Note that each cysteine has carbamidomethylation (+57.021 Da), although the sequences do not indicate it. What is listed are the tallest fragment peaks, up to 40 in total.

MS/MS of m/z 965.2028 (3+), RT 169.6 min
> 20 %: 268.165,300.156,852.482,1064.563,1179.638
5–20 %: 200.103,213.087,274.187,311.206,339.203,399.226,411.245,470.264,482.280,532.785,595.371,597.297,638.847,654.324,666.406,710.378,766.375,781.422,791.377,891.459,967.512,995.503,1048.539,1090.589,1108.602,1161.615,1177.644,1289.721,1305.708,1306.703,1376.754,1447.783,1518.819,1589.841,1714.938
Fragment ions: 274.187 is y2 +VR, 411.245 is y3 +H, 482.280 is y4 +A, 595.371 is y5 +L, 666.406 is y6 +A, 852.482 is y7 +W, 967.512 is y8 +D, 1064.563 is y9 +P, 532.785 is y9++, 1177.644 is y10 +L, 1305.708 is y11 +Q, 1376.754 is y12 +A, 1447.783 is y13 +A, 1518.819 is y14 +A, 1714.938 is y16 +PV, 300.156 is b3 +ADL, 399.226 is b4 +V, 470.264 is b5 +A, 1108.602 is b11, 1179.638 is b12 +A, 638.847 is b13++ +P, 1090.589 is b11-H2O, 200.103 is int AQ, 213.087 is int PD, 268.165 is int APV, 339.203 is int QLP, 654.324 is int PDWALA, 1306.703 is y11 M+1
Rank 1: ADLVALSSHTLAPVAAAQLPDWALAHVR (prob. 99%)
Molecular formula: C131H209N37O37 | Calculated mass: 2892.5610 Da | Precursor mass error: +8.8 ppm | Backbone bonds with an ion: 19 of 27 | Observed mass: 2892.587 Da

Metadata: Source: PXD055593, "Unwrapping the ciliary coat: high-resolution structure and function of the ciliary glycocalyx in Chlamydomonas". The sample under study is from Chlamydomonas reinhardtii. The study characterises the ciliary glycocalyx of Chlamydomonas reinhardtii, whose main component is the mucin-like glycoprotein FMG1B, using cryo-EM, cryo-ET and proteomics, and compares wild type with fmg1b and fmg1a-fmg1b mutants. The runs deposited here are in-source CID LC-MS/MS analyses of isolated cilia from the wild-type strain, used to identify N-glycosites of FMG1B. Sample conditions: strain: M32; genotype: wild type; material: isolated cilia. Proteins were digested with trypsin. MS instrument: Q Exactive HF | fragmentation: HCD.